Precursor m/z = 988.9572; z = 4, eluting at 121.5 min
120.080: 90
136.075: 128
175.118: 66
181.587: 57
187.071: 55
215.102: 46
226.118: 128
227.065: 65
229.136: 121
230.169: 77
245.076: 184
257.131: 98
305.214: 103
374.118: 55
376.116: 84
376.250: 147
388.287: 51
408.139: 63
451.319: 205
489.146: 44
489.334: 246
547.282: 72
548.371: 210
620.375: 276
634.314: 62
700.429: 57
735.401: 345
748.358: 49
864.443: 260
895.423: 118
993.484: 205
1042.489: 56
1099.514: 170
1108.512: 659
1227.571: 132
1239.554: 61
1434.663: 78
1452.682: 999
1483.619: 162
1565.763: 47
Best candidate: (tmtpro)-ALMDEEDMEDVVDADEYLIPQQGFFNSPSTSR
Confidence in the match: 99%
Modifications: a TMTpro tag on the N-terminus
Calculated monoisotopic mass: 3951.7991 Da
Matched intensity: 86%
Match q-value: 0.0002
Organism: Mus musculus
Peak labels:
120.080: 90 "imm(F)"
136.075: 128 "imm(Y)"
175.118: 66 "y1"
181.587: 57 "?"
187.071: 55 "int. DA"
215.102: 46 "int. DV"
226.118: 128 "int. PQ"
227.065: 65 "int. DE-H2O"
229.136: 121 "?"
230.169: 77 "?"
245.076: 184 "int. DE"
257.131: 98 "?"
305.214: 103 "cleaved tag"
374.118: 55 "int. DEE"
376.116: 84 "int. MDE"
376.250: 147 "b1"
388.287: 51 "?"
408.139: 63 "int. DEY"
451.319: 205 "?"
489.146: 44 "int. DEED"
489.334: 246 "b2"
547.282: 72 "y5"
548.371: 210 "?"
620.375: 276 "b3"
634.314: 62 "y6"
700.429: 57 "?"
735.401: 345 "b4"
748.358: 49 "y7"
864.443: 260 "b5"
895.423: 118 "y8"
993.484: 205 "b6"
1042.489: 56 "y9"
1099.514: 170 "y10"
1108.512: 659 "b7"
1227.571: 132 "y11"
1239.554: 61 "b8"
1434.663: 78 "y13-H2O"
1452.682: 999 "y13"
1483.619: 162 "b10"
1565.763: 47 "y14"

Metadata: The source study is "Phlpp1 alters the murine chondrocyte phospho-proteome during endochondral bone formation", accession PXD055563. The sample is from Mus musculus. The study asks whether the phosphatases Phlpp1 and Phlpp2 regulate endochondral ossification and how their loss changes chondrocyte signaling. Chondrocytes from wild type, Phlpp1-/-, Phlpp2-/- and Phlpp1/2 double knockout mice were profiled by TMTpro-multiplexed total and phospho-proteomics, alongside transcriptomics. Sample conditions: material: chondrocytes; extract: total protein (unenriched); fraction: 03. Enzyme: trypsin. The mass spectrometer was Orbitrap Fusion Lumos.